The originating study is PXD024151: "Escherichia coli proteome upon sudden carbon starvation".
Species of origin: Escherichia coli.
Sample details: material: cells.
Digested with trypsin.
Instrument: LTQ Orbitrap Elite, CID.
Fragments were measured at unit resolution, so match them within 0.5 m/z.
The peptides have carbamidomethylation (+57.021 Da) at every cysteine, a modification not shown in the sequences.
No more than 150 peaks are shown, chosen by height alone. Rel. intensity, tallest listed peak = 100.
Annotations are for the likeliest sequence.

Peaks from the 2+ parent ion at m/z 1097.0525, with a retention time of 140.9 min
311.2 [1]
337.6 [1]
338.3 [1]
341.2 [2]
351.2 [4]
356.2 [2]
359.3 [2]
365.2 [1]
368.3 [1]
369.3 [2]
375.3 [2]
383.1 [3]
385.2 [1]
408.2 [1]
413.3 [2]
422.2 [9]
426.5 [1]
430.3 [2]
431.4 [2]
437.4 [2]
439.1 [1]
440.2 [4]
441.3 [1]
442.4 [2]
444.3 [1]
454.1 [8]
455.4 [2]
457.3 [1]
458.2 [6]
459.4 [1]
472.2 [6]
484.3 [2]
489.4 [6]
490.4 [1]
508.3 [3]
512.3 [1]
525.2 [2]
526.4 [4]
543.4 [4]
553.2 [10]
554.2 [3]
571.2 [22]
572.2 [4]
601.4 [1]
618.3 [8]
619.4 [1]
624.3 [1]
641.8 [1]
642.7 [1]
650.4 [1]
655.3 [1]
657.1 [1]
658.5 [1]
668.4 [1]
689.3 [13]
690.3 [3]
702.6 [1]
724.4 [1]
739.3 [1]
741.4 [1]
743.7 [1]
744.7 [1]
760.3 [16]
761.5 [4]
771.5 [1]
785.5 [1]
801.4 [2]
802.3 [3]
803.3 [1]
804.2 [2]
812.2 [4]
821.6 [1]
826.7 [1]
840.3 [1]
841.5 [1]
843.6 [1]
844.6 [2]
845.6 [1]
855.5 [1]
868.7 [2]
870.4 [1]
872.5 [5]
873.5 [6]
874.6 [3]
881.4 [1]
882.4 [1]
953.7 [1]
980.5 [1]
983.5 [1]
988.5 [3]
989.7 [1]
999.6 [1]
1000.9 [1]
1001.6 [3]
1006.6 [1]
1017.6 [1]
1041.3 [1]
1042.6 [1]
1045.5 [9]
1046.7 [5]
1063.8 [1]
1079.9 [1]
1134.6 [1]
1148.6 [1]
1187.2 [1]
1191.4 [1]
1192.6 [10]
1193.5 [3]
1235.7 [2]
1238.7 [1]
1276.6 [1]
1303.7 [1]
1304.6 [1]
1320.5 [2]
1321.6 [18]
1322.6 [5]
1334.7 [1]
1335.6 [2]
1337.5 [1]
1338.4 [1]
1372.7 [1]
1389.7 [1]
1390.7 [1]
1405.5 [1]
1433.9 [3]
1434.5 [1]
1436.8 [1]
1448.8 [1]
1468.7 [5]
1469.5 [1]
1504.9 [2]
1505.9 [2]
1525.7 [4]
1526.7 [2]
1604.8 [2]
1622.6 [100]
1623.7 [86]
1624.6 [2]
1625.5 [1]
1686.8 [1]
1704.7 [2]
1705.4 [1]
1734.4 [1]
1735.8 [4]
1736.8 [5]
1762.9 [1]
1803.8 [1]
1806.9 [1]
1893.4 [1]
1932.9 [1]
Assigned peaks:
m/z 489.4: y4+
m/z 618.3: y5+ +E
m/z 689.3: y6+ +A
m/z 760.3: y7+ +A
m/z 873.5: y8+ +I
m/z 988.5: y9+ +D
m/z 1045.5: y10+ +G
m/z 1192.6: y11+ +F
m/z 1321.6: y12+ +E
m/z 1468.7: y13+ +F
m/z 1525.7: y14+ +G
m/z 1622.6: y15+ +P
m/z 1735.8: y16+ +L
m/z 458.2: b5+
m/z 571.2: b6+ +L
m/z 872.5: b9+ +PGF
m/z 1001.6: b10+ +E
m/z 1320.5: b13+ +FGD
m/z 1504.9: b15+ +IA
m/z 472.2: y4-NH3+
m/z 1604.8: y15-H2O+
m/z 440.2: b5-H2O+
m/z 553.2: b6-H2O+
m/z 430.3: a5+
m/z 543.4: a6+
m/z 441.3: b5-H2O+ 13C
m/z 490.4: y4+ 13C
m/z 554.2: b6-H2O+ 13C
m/z 572.2: b6+ 13C
m/z 619.4: y5+ 13C
m/z 690.3: y6+ 13C
m/z 874.6: y8+ 13C
m/z 1046.7: y10+ 13C
m/z 1193.5: y11+ 13C
m/z 1322.6: y12+ 13C
m/z 1505.9: b15+ 13C
m/z 1526.7: y14+ 13C
m/z 1623.7: y15+ 13C
m/z 1736.8: y16+ 13C
Best match: EAVSALPGFEFGDIAAENLSR [99%]
Molecular formula: C97H149N25O33; Matched intensity: 71%; From protein: Alpha-2-macroglobulin (yfhM, P76578); Location: 534-554; Organism: Escherichia coli; Residues the ladder does not order: E1-A5, N18-R21